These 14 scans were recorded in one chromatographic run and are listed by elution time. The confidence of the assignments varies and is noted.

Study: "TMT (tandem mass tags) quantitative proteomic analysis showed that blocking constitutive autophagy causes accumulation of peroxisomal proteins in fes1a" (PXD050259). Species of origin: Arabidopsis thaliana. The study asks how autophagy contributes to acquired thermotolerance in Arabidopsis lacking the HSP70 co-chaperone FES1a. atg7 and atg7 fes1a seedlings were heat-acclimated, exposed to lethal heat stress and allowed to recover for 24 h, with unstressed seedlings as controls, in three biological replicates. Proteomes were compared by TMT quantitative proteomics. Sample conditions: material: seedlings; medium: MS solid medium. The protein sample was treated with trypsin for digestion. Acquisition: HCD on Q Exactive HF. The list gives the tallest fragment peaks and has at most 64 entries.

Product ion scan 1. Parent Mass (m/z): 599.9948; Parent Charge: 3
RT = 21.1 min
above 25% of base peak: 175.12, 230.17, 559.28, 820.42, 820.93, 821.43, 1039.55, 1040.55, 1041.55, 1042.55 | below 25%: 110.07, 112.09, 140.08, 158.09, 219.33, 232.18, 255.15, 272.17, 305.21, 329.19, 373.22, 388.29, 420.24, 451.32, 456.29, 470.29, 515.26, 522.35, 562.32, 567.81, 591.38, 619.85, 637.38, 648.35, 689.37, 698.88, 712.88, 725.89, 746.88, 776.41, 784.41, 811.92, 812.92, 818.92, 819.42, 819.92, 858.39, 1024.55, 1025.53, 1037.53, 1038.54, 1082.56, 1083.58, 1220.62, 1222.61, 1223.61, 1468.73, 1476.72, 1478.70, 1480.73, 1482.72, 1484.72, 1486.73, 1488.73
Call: [TMTpro]-DSK[TMTpro]PSDGETPR as its M+1 isotope [99%]
Bond coverage: 7 of 10 | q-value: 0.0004
Marked peaks: Imm-R-NH3 (112.09) | y1-NH3 (158.09) | y1 (175.12) | y2-NH3 (255.15) | y2 (272.17) | tag ion (305.21) | y3 (373.22) | b1 (420.24) | b3(2+) (470.29) | y5 (559.28) | b6(2+) (619.85) | b7(2+) (648.35) | y10(2+) (689.37) | b8(2+) (712.88) | y8 (858.39)

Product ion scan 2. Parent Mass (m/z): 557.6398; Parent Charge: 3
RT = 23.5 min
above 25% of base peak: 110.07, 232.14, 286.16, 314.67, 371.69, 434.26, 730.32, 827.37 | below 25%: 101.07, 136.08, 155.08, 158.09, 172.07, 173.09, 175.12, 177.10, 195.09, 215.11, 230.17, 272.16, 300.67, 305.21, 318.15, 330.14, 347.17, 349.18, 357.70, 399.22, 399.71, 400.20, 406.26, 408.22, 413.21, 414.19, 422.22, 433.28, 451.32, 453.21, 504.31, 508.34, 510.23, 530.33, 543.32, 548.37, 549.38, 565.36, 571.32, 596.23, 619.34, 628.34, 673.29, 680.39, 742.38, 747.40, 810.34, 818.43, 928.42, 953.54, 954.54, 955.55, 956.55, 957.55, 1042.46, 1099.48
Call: [TMTpro]-QADQATAN[Deamidated]GGK[TMTpro] as its M+1 isotope [85%]
Bond coverage: 9 of 10
Marked peaks: Imm-Q (101.07) | tag ion (305.21) | b1 (433.28) | y1 (451.32) | b2 (504.31) | y2 (508.34) | y3 (565.36) | b3 (619.34) | y4 (680.39) | b4 (747.40) | b5 (818.43)

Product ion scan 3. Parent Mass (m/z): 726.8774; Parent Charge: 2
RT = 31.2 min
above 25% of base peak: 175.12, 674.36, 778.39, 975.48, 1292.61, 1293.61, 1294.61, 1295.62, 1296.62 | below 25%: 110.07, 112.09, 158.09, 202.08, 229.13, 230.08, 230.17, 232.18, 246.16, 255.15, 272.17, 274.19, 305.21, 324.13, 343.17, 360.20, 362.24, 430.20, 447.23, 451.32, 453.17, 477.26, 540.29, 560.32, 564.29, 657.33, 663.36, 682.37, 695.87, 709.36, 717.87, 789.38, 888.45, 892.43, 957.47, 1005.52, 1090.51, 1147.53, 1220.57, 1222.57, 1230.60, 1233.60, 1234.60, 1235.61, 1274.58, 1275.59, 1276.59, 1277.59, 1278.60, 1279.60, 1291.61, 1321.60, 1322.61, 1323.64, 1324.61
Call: [TMTpro]-GDSVDNLSNAR as its M+1 isotope [99%]
Bond coverage: 10 of 10 | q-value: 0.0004
Marked peaks: Imm-R-NH3 (112.09) | y1-NH3 (158.09) | y1 (175.12) | y2-NH3 (229.13) | y2 (246.16) | tag ion (305.21) | y3-NH3 (343.17) | y3 (360.20) | b1 (362.24) | y4-NH3 (430.20) | y4 (447.23) | b2 (477.26) | y5 (560.32) | b3 (564.29) | y6-NH3 (657.33) | b4 (663.36) | y6 (674.36) | precursor-NH3(2+) (717.87) | b5 (778.39) | y7 (789.38) | y8 (888.45) | b6 (892.43) | y9-H2O (957.47) | y9 (975.48) | b7 (1005.52) | y10 (1090.51)

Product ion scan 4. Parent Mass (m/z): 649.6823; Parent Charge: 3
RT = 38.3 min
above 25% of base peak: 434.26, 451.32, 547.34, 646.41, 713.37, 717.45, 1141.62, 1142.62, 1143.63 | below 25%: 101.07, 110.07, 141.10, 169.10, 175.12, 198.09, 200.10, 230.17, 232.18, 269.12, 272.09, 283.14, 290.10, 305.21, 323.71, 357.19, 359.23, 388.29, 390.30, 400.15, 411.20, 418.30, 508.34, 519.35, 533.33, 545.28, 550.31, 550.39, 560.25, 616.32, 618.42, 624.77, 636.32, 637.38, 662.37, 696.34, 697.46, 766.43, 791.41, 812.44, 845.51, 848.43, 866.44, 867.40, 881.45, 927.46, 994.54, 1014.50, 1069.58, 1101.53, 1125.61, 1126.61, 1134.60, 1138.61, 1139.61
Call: [TMTpro]-ELVAQSSDVPANQQR as its M+1 isotope [99%]
Bond coverage: 12 of 14 | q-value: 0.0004
Marked peaks: Imm-Q (101.07) | int PA-CO (141.10) | int PA (169.10) | y1 (175.12) | int AQ (200.10) | int SSD-H2O (272.09) | int PAN (283.14) | int SSD (290.10) | tag ion (305.21) | y6(2+) (357.19) | int PANQ (411.20) | b1 (434.26) | a2 (519.35) | y4 (545.28) | b2 (547.34) | y5 (616.32) | a3 (618.42) | b3 (646.41) | y6-NH3 (696.34) | y6 (713.37) | b4 (717.45) | y7 (812.44) | b5 (845.51) | y8 (927.46) | y9 (1014.50) | y10 (1101.53) | b8 (1134.60)

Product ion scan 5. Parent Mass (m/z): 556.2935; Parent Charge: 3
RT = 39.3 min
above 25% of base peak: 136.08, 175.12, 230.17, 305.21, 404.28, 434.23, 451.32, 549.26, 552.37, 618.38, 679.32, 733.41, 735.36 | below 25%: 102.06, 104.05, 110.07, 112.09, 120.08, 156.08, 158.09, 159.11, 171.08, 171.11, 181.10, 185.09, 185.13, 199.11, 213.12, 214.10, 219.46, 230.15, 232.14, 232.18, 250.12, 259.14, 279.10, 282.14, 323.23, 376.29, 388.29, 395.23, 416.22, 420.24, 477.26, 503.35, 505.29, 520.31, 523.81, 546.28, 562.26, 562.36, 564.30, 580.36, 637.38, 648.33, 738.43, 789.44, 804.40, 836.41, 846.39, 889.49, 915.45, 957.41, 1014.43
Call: [TMTpro]-VVDDPTSVDGTTR as its M+1 isotope [99%]
Bond coverage: 10 of 12 | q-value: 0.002
Marked peaks: Imm-R-NH3 (112.09) | y1-NH3 (158.09) | y1 (175.12) | y2-NH3 (259.14) | tag ion (305.21) | a1 (376.29) | b1 (404.28) | y4-H2O (416.22) | y4 (434.23) | b2 (503.35) | y5 (549.26) | b3 (618.38) | y6 (648.33) | b4 (733.41) | y7 (735.36) | y8 (836.41) | y9-H2O (915.45)

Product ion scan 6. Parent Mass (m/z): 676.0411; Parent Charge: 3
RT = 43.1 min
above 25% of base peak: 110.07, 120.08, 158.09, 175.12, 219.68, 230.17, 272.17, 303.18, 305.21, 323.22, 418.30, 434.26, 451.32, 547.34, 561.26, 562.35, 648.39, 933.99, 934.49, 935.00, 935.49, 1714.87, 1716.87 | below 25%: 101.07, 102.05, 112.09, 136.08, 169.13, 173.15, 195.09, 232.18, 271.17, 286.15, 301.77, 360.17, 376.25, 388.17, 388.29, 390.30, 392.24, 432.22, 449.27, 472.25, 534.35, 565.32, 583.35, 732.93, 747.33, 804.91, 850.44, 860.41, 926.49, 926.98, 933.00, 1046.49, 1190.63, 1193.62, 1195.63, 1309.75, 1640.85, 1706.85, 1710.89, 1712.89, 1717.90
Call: [TMTpro]-LK[TMTpro]EGELADEEQR as its M+1 isotope [98%]
Bond coverage: 7 of 11 | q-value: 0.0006
Marked peaks: Imm-Q (101.07) | Imm-E (102.05) | Imm-R-NH3 (112.09) | y1-NH3 (158.09) | y1 (175.12) | y2-NH3 (286.15) | y2 (303.18) | tag ion (305.21) | a1 (390.30) | b1 (418.30) | y3 (432.22) | y4 (561.26) | b5(2+) (583.35) | b8(2+) (732.93) | y6 (747.33) | y7 (860.41)

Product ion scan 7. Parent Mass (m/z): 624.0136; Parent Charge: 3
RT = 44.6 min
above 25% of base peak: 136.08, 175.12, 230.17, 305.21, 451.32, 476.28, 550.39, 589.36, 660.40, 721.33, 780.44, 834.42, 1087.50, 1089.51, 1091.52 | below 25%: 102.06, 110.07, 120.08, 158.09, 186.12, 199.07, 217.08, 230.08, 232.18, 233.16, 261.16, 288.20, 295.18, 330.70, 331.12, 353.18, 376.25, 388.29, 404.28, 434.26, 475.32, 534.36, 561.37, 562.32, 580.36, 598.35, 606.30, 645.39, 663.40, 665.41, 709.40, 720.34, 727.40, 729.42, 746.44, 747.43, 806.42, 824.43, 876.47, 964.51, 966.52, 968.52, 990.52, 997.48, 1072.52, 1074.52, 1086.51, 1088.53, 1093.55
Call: [TMTpro]-GNLASENVDDVK[TMTpro] as its M+1 isotope [99%]
Bond coverage: 10 of 11 | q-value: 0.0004
Marked peaks: Imm-E (102.06) | tag ion (305.21) | int SEN (331.12) | y1 (451.32) | b2 (476.28) | y2 (550.39) | a3 (561.37) | b3 (589.36) | b4 (660.40) | y3 (665.41) | b5-H2O (729.42) | b5 (747.43) | y4 (780.44) | b6 (876.47) | b7 (990.52)

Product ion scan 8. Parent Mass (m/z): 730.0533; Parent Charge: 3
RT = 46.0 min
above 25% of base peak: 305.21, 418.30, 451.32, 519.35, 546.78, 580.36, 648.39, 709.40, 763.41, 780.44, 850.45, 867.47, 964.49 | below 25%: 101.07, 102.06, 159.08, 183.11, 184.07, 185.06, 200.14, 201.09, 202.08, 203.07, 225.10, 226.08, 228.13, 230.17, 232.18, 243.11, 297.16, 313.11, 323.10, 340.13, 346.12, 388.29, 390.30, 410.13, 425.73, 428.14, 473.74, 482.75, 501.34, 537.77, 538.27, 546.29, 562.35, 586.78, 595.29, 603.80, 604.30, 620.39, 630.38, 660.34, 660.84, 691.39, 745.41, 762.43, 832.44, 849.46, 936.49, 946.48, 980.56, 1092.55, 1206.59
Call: [TMTpro]-ITEDSNQNLSAEEK[TMTpro] as its M+2 isotope [99%]
Bond coverage: 13 of 13 | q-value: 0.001
Marked peaks: Imm-Q (101.07) | Imm-E (102.06) | int SA (159.08) | int SN-H2O (184.07) | int DS-H2O (185.06) | int NL-CO (200.14) | int AE (201.09) | int SN (202.08) | int DS (203.07) | int NL (228.13) | int NQ (243.11) | tag ion (305.21) | int TED (346.12) | a1 (390.30) | b1 (418.30) | y5-NH3(2+) (425.73) | y1 (451.32) | b2-H2O (501.34) | b2 (519.35) | y2-H2O (562.35) | y2 (580.36) | a3 (620.39) | b3-H2O (630.38) | b3 (648.39) | y9-NH3(2+) (660.34) | y9-NH3(2+) 13C (660.84) | y3-H2O (691.39) | y3 (709.40) | b4-H2O (745.41) | y4-H2O (762.43) | b4 (763.41) | y4 (780.44) | b5-H2O (832.44) | y5-H2O (849.46) | b5 (850.45) | y5 (867.47) | a6 (936.49) | b6-H2O (946.48) | b6 (964.49) | y6 (980.56) | b7 (1092.55) | b8 (1206.59)

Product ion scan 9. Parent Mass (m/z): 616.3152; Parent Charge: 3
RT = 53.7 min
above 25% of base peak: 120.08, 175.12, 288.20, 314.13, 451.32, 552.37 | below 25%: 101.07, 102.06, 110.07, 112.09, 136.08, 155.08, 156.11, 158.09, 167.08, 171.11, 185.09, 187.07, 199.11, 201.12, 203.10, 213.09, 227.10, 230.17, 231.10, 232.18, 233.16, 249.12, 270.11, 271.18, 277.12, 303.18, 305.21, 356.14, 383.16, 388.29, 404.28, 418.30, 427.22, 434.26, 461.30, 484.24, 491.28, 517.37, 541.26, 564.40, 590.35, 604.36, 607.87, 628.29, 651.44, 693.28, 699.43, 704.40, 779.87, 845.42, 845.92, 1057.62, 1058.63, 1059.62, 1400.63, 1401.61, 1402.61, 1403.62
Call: [TMTpro]-GVEFEYREEDLR as its M+1 isotope [55%]
Marked peaks: Imm-E (102.06) | Imm-R-NH3 (112.09) | Imm-F (120.08) | Imm-Y (136.08) | y1-NH3 (158.09) | y1 (175.12) | y2-NH3 (271.18) | y2 (288.20) | tag ion (305.21) | b2 (461.30) | b3 (590.35) | b10(2+) (779.87)

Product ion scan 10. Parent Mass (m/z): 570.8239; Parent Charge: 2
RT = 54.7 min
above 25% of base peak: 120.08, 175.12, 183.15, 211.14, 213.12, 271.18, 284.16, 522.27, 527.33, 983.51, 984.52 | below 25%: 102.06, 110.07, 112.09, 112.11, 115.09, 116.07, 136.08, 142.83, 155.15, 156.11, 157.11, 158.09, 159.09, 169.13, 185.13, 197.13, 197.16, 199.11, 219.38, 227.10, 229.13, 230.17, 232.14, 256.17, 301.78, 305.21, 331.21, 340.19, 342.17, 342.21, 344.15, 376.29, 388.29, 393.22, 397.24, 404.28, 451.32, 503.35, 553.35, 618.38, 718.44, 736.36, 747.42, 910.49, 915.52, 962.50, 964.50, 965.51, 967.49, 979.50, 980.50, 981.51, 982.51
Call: [TMTpro]-VVDEFAR as its M+1 isotope [95%]
Bond coverage: 5 of 6 | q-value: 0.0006
Marked peaks: Imm-E (102.06) | Imm-R-NH3 (112.09) | Imm-F (120.08) | y1-H2O (157.11) | y1-NH3 (158.09) | y1 (175.12) | y2-NH3 (229.13) | tag ion (305.21) | int VDE (344.15) | a1 (376.29) | y3 (393.22) | b1 (404.28) | b2 (503.35) | y4 (522.27) | b3 (618.38) | y6 (736.36) | b4 (747.42)

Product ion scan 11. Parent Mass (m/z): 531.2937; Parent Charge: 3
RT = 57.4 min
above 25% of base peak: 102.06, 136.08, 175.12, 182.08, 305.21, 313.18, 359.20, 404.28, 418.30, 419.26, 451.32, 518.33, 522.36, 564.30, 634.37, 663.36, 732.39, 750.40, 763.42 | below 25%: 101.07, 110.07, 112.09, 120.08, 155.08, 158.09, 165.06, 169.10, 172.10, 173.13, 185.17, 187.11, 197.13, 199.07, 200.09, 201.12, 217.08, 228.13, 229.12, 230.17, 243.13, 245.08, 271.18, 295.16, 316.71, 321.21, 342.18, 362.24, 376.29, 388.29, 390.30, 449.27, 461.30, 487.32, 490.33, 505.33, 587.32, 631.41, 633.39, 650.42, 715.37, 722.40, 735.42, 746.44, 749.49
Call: [TMTpro]-VTEEIQLDPSR as its M+1 isotope [99%]
Bond coverage: 8 of 10 | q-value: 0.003
Marked peaks: Imm-Q (101.07) | Imm-E (102.06) | Imm-R-NH3 (112.09) | y1-NH3 (158.09) | y1 (175.12) | tag ion (305.21) | y3-NH3 (342.18) | y3 (359.20) | a1 (376.29) | b1 (404.28) | b2-H2O (487.32) | b2 (505.33) | y5 (587.32) | b3 (634.37) | y6 (715.37) | a4 (735.42) | b4 (763.42)

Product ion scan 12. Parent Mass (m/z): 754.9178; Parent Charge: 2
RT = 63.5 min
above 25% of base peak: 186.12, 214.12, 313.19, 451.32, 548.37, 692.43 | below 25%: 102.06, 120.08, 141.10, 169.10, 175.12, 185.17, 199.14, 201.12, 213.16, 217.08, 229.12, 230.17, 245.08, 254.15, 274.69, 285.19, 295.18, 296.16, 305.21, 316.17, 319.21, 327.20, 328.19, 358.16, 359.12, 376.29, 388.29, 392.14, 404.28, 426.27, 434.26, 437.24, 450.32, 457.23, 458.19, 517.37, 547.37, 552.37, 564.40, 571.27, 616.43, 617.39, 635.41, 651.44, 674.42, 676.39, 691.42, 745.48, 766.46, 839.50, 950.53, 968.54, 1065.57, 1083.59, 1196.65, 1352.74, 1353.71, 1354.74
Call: NVVLDEFGSPK[TMTpro] [99%]
Mass error: +0.2 ppm | Bond coverage: 9 of 10 | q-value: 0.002
Marked peaks: Imm-E (102.06) | Imm-F (120.08) | int VL-CO (185.17) | a2 (186.12) | int VV (199.14) | int LD-CO (201.12) | int VL (213.16) | b2 (214.12) | int DE-CO (217.08) | int LD (229.12) | int DE (245.08) | a3 (285.19) | b3-H2O (295.18) | b3-NH3 (296.16) | tag ion (305.21) | b3 (313.19) | int VLD (328.19) | int LDE (358.16) | int DEF (392.14) | b4 (426.27) | y1 (451.32) | int VLDE (457.23) | y2 (548.37) | y3-H2O (617.39) | y3 (635.41) | y4-H2O (674.42) | y4 (692.43) | y5 (839.50) | y6-H2O (950.53) | y6 (968.54) | y8 (1196.65)

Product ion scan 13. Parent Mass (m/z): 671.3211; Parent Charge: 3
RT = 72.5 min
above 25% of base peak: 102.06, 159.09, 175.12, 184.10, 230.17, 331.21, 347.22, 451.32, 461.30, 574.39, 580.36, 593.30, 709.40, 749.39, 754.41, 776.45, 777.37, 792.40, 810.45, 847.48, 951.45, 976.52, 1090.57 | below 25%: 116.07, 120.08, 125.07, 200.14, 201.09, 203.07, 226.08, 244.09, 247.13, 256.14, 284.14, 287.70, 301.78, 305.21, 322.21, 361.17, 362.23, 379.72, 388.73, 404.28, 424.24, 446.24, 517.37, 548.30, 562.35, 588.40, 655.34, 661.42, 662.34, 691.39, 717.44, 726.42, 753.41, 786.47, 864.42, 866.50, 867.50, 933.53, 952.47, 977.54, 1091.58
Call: [TMTpro]-GGEGGDPWSDGVFN[Deamidated]GVR as its M+1 isotope [45%]
Marked peaks: Imm-E (102.06) | Imm-F (120.08) | Imm-W (159.09) | y1 (175.12) | int GEG-H2O (226.08) | int GEG (244.09) | tag ion (305.21) | y3 (331.21) | b1 (362.23) | y4 (446.24) | b3 (548.30) | y5 (593.30) | b5 (662.34) | y7 (749.39) | b6 (777.37) | y8 (864.42) | y9 (951.45)

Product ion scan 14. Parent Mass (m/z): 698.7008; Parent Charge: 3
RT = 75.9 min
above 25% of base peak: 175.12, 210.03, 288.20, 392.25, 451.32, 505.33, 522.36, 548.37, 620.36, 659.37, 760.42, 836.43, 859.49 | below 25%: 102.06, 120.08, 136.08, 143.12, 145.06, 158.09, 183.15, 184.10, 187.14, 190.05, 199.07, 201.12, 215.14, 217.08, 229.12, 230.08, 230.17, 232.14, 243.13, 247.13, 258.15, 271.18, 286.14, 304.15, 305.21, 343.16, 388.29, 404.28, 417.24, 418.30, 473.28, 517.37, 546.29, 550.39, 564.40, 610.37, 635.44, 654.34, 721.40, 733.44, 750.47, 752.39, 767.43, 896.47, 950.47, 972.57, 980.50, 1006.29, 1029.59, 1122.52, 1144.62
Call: [TMTpro]-SLDTDNN[Deamidated]GIVTLEELR [90%]
Mass error: -0.3 ppm | Bond coverage: 15 of 15
Marked peaks: Imm-E (102.06) | y1-NH3 (158.09) | y1 (175.12) | int TL-CO (187.14) | int DT-H2O (199.07) | int VT (201.12) | int TL (215.14) | int DT (217.08) | int LD (229.12) | int DN (230.08) | int LE (243.13) | y2-NH3 (271.18) | int N[Deamidated]GI (286.14) | y2 (288.20) | tag ion (305.21) | b1 (392.25) | y3 (417.24) | b2 (505.33) | y4 (546.29) | b3 (620.36) | y5 (659.37) | b4 (721.40) | y6 (760.42) | b5 (836.43) | y7 (859.49) | b6 (950.47) | y8 (972.57) | y9 (1029.59) | b8 (1122.52) | y10 (1144.62)